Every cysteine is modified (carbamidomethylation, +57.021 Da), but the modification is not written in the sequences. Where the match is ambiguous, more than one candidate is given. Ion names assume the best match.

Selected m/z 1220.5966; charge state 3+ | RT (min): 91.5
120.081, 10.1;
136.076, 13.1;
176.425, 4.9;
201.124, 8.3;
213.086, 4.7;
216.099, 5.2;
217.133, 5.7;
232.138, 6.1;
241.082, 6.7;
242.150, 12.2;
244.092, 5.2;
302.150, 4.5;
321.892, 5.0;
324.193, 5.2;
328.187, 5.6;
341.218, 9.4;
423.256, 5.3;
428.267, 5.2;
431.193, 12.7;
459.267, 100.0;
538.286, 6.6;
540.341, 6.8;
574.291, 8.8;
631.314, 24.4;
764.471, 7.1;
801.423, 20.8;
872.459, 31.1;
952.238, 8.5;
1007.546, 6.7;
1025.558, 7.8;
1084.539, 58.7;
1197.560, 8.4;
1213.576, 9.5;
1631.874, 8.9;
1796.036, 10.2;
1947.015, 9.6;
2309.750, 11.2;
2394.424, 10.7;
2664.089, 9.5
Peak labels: immonium F at 120.081, immonium Y at 136.076, internal PD at 213.086, internal NE-CO at 216.099, y2 at 232.138, b2 at 242.150, internal NE at 244.092, internal PFG at 302.150, b3-NH3 at 324.193, internal VDL at 328.187, b3 at 341.218, b4-NH3 at 423.256, internal PFGE at 431.193, y5 at 459.267, b5-NH3 at 538.286, y6 at 574.291, y7 at 631.314, y9 at 801.423, y10 at 872.459, b9-NH3 at 1007.546, y12 at 1084.539, y13 at 1213.576
Best hit: QIVVDLLNELPFGEYTDIEEEEPDAGLGN[Deamidated]GGLGR (fairly high, 90%)
Cleavages seen: 10 of 33
Order taken from the database: Q1-I2, V4-E21, P23-D24, G26-L27, G30-L32, G33-R34

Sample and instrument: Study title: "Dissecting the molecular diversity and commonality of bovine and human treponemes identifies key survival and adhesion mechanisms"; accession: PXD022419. Sample details: material: cell pellet. The peptides come from proteins digested with trypsin. What were the spectra measured on? Q Exactive.